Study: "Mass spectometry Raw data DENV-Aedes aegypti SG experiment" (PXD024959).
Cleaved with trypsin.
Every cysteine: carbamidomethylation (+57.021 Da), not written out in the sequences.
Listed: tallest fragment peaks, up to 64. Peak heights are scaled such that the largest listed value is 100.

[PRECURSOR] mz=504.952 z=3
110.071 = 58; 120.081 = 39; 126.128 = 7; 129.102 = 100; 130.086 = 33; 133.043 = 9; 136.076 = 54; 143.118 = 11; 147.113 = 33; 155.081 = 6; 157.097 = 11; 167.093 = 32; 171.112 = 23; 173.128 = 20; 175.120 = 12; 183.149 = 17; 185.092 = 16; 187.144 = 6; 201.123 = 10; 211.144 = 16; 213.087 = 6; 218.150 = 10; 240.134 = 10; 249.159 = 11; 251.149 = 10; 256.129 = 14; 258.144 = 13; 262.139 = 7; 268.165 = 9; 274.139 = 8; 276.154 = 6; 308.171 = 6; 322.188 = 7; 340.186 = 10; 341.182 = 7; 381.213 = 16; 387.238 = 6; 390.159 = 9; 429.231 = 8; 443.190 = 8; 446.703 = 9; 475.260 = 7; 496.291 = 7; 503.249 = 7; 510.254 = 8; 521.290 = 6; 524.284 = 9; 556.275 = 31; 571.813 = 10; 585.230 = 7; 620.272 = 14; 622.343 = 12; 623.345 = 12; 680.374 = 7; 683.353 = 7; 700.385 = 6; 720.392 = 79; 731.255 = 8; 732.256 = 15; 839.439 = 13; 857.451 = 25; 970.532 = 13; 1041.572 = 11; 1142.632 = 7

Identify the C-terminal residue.
Lysine, symbol K.

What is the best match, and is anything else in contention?
  LGVTTALHPLEYAK, probability 0.99

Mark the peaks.
129.102: y1-H2O, 720.392: y6, 110.071: immonium H, 136.076: immonium Y, 147.113: y1, 130.086: y1-NH3, 857.451: y7, 171.112: b2, 183.149: internal PL-CO, 381.213: y3, 211.144: internal PL, 256.129: internal TTA-H2O, 258.144: internal GVT, 839.439: y7-H2O, 970.532: y8, 623.345: y5, 622.343: y11^2, 143.118: a2, 157.097: internal GV, 1041.572: y9, 340.186: internal PLE, 571.813: y10^2, 251.149: internal LH, 218.150: y2, 201.123: y2-NH3, 240.134: internal GVT-H2O, 510.254: y4, 274.139: internal TTA, 429.231: y7^2, 503.249: internal PLEY, 322.188: internal ALH, 521.290: y9^2, 700.385: y13^2

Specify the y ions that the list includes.
y1, y2, y3, y4, y5, y6, y7, y8, y9, y10, y11 and y13.